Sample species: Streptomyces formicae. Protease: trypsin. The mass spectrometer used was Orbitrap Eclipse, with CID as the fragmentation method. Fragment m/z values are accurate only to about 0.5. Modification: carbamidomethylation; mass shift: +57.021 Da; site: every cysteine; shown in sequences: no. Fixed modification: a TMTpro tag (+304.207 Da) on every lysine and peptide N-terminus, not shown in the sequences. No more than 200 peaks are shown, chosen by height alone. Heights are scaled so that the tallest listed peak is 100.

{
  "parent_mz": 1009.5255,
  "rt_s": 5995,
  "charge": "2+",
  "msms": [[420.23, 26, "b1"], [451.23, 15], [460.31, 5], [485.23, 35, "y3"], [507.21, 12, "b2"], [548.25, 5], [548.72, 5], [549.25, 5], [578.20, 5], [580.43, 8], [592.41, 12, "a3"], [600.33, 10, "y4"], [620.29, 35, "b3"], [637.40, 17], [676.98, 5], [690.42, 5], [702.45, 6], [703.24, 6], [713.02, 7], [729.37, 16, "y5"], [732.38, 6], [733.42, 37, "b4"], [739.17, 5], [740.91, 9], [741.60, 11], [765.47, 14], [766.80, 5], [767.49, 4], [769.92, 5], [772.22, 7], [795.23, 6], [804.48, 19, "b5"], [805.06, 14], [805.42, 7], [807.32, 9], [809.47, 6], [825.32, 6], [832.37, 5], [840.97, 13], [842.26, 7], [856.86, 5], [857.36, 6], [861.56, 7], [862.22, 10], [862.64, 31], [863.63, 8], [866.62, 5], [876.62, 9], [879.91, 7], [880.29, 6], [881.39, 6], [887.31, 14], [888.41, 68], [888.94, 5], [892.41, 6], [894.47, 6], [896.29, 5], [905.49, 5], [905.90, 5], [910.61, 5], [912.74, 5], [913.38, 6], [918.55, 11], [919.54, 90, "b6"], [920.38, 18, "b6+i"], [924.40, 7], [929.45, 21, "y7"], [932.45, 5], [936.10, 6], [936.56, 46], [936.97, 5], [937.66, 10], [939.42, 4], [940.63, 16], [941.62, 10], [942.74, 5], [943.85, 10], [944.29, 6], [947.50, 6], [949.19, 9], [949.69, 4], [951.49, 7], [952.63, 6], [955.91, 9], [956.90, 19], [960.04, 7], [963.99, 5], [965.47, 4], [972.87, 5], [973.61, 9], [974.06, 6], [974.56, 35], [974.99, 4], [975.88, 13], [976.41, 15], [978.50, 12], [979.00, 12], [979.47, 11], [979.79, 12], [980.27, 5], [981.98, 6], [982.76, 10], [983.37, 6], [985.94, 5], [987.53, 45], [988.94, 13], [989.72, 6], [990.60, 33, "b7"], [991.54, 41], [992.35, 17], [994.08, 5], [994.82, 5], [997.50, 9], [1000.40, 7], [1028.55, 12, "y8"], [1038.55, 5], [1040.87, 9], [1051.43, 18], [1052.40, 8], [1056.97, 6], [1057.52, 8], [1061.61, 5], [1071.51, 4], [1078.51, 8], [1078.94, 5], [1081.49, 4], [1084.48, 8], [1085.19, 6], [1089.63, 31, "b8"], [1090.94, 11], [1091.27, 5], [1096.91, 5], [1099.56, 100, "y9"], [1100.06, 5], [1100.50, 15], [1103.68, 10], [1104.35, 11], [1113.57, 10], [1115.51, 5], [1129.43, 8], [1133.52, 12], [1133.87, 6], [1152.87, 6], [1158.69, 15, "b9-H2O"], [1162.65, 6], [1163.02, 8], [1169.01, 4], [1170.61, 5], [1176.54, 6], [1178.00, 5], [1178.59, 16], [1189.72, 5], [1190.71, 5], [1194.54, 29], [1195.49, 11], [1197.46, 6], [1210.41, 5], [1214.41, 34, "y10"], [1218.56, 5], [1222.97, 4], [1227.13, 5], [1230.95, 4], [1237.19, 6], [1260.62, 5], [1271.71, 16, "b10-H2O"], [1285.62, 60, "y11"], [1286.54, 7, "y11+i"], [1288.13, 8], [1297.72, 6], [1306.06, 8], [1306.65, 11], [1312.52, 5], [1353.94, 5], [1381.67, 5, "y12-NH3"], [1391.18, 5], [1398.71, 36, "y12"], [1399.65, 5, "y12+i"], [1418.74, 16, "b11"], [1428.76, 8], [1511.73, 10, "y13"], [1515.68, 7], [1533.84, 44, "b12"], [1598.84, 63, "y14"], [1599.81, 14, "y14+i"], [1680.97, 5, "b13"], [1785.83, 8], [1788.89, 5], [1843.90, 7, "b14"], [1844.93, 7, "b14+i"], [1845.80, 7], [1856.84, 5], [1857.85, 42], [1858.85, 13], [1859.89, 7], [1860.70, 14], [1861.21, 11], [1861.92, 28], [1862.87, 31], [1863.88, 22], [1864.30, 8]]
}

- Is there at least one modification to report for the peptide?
  No, none to report.

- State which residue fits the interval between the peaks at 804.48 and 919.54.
  The gap is 115.06, which matches aspartate (D), residue mass 115.03.

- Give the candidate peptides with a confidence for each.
  DSLIADAVSIEDFYR - 99%

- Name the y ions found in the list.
  y3, y4, y5, y7, y8, y9, y10, y11, y12, y13 and y14.

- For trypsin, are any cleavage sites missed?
  The peptide contains none.